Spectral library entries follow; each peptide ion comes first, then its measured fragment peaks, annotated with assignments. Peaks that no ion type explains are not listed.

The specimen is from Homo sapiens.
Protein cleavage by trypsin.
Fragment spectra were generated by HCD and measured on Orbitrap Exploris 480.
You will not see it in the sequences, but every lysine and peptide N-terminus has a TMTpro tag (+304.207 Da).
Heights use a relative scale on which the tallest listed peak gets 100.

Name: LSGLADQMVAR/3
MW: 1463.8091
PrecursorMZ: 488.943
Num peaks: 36
112.087 4 imm. R-NH3
143.118 6 internal-GL-CO
158.093 10 y1-NH3
159.077 5 internal-AD-CO
171.113 6 internal-GL
175.119 42 y1
187.071 9 internal-AD
203.121 7 internal-MV-CO
229.130 11 y2-NH3
231.116 3 internal-MV
232.112 3 internal-QM-CO
244.093 19 internal-DQ
246.156 18 y2
260.106 3 internal-QM
305.215 21 cleaved tag
315.130 6 internal-ADQ
328.198 3 y3-NH3
345.225 24 y3
375.134 5 internal-DQM
390.304 15 a1
418.299 44 b1
476.265 29 y4
487.320 8 b2-H2O
505.331 22 b2
534.358 6 a3
544.341 11 b3-H2O
562.352 100 b3
587.297 19 y5-NH3
604.324 31 y5
647.441 23 a4
675.436 32 b4
702.325 3 y6-NH3
719.351 24 y6
746.472 7 b5
790.388 16 y7
861.501 4 b6
Confidence in the match: 0.99

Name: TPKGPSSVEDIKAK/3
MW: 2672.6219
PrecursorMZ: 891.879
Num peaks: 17
305.214 69 cleaved tag
378.267 24 a1
406.262 100 b1
451.319 50 y1
522.357 29 y2
534.376 18 y4^2
588.865 7 b6^2
803.951 13 b10^2
907.616 11 a3
935.619 18 b3
954.660 21 y3
1067.738 23 y4
1134.689 14 y13^2
1182.773 9 y5
1311.816 11 y6
1606.900 13 b10
1739.019 12 y11
Confidence in the match: 0.99